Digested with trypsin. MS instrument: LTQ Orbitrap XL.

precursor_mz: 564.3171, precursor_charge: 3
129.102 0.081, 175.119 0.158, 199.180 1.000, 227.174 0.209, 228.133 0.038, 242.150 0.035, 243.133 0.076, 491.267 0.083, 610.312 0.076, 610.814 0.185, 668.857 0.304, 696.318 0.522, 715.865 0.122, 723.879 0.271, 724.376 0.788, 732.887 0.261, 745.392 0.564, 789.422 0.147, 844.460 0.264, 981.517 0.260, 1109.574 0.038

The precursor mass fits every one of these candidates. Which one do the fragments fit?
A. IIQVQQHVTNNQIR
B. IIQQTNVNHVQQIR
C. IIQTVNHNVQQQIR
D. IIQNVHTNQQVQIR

Candidate A.

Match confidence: 99%
Labelled peaks: 175.119 [y1] | 199.180 [a2] | 227.174 [b2] | 228.133 [int. QV] | 242.150 [int. IQ] | 491.267 [y8++] | 610.312 [y10-H2O++] | 610.814 [y10-NH3++] | 668.857 [y11++] | 723.879 [y12-H2O++] | 724.376 [y12-NH3++] | 732.887 [y12++] | 745.392 [y6] | 789.422 [y13++] | 844.460 [y7] | 981.517 [y8] | 1109.574 [y9]